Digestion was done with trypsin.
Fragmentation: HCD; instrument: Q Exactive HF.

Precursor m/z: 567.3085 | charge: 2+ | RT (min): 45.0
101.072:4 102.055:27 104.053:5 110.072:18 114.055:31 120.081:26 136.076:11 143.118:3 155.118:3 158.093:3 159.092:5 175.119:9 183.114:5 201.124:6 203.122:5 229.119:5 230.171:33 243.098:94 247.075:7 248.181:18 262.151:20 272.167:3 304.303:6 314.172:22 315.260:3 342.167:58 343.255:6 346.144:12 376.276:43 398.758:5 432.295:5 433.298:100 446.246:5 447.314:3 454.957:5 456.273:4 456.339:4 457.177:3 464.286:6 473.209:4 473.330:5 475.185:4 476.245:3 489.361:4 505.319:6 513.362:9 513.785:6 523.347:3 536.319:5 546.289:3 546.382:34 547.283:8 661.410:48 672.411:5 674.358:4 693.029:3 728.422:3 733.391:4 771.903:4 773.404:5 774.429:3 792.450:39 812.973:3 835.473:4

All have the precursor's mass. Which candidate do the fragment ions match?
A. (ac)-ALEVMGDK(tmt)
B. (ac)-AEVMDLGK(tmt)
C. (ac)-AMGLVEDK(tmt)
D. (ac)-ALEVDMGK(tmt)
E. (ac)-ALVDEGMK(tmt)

Candidate B: (ac)-AEVMDLGK(tmt).

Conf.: 99%
Assigned peaks: 376.276 y1 | 433.298 y2 | 546.382 y3 | 661.410 y4 | 792.450 y5 | 114.055 b1 | 243.098 b2 | 342.167 b3 | 473.209 b4 | 314.172 a3 | 201.124 int(EV-CO) | 229.119 int(EV) | 247.075 int(MD) | 346.144 int(VMD) | 475.185 int(EVMD) | 102.055 immonium E | 104.053 immonium M | 230.171 whole tag